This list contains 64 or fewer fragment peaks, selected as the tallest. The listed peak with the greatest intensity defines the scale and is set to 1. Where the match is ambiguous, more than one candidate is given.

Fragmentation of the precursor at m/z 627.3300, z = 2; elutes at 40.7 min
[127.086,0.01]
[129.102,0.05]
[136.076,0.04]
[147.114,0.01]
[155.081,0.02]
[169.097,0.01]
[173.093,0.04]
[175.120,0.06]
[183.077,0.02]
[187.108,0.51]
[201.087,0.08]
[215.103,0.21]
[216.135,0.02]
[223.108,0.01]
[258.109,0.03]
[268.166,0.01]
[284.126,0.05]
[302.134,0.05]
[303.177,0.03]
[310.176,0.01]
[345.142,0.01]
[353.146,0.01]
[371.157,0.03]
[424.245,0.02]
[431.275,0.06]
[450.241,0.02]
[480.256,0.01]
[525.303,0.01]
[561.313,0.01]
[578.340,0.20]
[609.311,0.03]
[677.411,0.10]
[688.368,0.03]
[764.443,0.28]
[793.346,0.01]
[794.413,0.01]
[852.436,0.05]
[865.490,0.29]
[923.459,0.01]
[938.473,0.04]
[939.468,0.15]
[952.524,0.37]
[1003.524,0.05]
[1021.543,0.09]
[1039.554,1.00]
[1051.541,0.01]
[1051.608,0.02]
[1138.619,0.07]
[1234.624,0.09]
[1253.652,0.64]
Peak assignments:
y1+: 175.120
a2+: 187.108
b2+: 215.103
b3-H2O+: 284.126
b3+: 302.134
y2+: 303.177
b4-H2O+: 371.157
y7-H2O++: 424.245
y3+: 431.275
y4-NH3+: 561.313
y4+: 578.340
y5+: 677.411
y6+: 764.443
y7+: 865.490
y8+: 952.524
y9-H2O+: 1021.543
y9+: 1039.554
y10+: 1138.619
p+: 1253.652
Top hit: DVSSTSVFKQR
Match confidence: 0.99
Formula: C53H88N16O19
Calculated mass: 1252.6412 Da
Mass error: +3.4 ppm
Cleavages seen: 10 of 10
Precursor neutral mass: 1252.645 Da

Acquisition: Sampled organism(s): Homo sapiens. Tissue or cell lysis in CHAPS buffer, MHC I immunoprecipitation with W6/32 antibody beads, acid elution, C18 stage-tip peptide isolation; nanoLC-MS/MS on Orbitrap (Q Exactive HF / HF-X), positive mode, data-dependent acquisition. No enzymatic digestion preceded the measurement of these peptides.